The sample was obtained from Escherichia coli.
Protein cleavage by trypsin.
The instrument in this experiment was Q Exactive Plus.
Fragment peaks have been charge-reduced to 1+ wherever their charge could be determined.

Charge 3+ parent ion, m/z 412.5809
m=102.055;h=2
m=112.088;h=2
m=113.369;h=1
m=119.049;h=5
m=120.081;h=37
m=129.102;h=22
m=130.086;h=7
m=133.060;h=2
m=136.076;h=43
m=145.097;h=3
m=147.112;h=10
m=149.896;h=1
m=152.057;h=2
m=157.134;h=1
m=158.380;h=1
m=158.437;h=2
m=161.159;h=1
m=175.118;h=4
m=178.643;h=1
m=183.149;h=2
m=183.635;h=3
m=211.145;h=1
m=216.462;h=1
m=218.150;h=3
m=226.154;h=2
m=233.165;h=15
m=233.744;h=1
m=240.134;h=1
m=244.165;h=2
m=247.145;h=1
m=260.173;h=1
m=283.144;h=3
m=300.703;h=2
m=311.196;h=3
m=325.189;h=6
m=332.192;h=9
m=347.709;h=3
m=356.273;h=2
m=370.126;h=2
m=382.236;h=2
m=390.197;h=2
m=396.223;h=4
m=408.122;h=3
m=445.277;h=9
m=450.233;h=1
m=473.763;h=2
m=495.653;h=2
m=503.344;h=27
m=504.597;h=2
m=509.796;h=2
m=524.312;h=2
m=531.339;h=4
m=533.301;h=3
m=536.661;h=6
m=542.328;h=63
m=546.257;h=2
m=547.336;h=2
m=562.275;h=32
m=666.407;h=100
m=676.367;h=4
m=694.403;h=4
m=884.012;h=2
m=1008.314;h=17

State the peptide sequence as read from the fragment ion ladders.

A precursor at m/z 412.5809 with charge 3+ means a neutral mass of 1234.721 Da.

Reading the y ions from the C-terminus, with water plus a proton (19.018) as the start:
y1 147.112: +128.094 = K
y2 218.150: +71.038 = A
y3 332.192: +114.042 = N
y4 445.277: +113.085 = L/I
y5 542.328: +97.051 = P
Whole peptide (MH+) minus the last y ion: 693.40 = a stretch of undetermined residues

b series | from N-terminus | start H+ (1.007):
b? 531.339: +530.332 = a stretch of undetermined residues
b? 694.403: +163.064 = Y

Partial sequence: <530.332>YPLNAK. I and L are not distinguished.

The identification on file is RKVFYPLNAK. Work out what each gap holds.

RKVF weighs 530.333, for the gap of 530.332.
Its calculated mass is 1234.719 Da, and the precursor gives 1234.721.

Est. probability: 99%
Ion assignments:
147.112	y1
218.150	y2
332.192	y3
445.277	y4
542.328	y5
531.339	b4
694.403	b5
347.709	b5^2
509.796	b8^2
129.102	y1-H2O
130.086	y1-NH3
183.635	b3-H2O^2
356.273	a3
503.344	a4
666.407	a5
325.189	int PLN
396.223	int PLNA
112.088	imm R-NH3
120.081	imm F
136.076	imm Y